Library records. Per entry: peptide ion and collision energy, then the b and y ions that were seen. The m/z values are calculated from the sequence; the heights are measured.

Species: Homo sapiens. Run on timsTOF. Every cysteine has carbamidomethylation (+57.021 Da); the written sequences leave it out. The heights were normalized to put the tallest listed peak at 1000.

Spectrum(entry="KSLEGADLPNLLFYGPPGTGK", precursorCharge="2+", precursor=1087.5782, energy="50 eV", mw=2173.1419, mass=[459.26, 515.28, 556.31, 586.32, 613.33, 701.35, 776.39, 814.43, 923.46, 1473.81], height=[240, 817, 202, 769, 740, 721, 692, 1000, 750, 87], assignment=["y5", "b5", "y6", "b6", "y7", "b7", "y8", "b8", "y9", "y14"])

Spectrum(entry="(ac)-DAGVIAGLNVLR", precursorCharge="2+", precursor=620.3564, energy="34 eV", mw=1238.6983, mass=[288.20, 385.17, 387.27, 498.26, 501.31, 569.29, 614.40, 626.31, 671.42, 739.40, 742.46, 853.44, 855.54], height=[68, 369, 76, 189, 292, 143, 66, 69, 808, 91, 1000, 91, 597], assignment=["y2", "b4", "y3", "b5", "y4", "b6", "y5", "b7", "y6", "b8", "y7", "b9", "y8"])

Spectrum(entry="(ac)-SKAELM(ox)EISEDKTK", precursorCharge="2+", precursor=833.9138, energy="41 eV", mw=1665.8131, mass=[376.26, 491.28, 620.33, 707.36, 820.44, 949.48, 1047.50, 1176.55, 1291.57], height=[1000, 466, 841, 614, 920, 693, 682, 114, 716], assignment=["y3", "y4", "y5", "y6", "y7", "y8", "b9", "b10", "b11"])

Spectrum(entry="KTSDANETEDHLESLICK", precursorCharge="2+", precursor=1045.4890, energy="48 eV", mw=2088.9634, mass=[307.14, 317.18, 620.34, 749.39, 999.53, 1091.45, 1114.56], height=[489, 830, 713, 1000, 106, 809, 585], assignment=["y2", "b3", "y5", "y6", "y8", "b10", "y9"])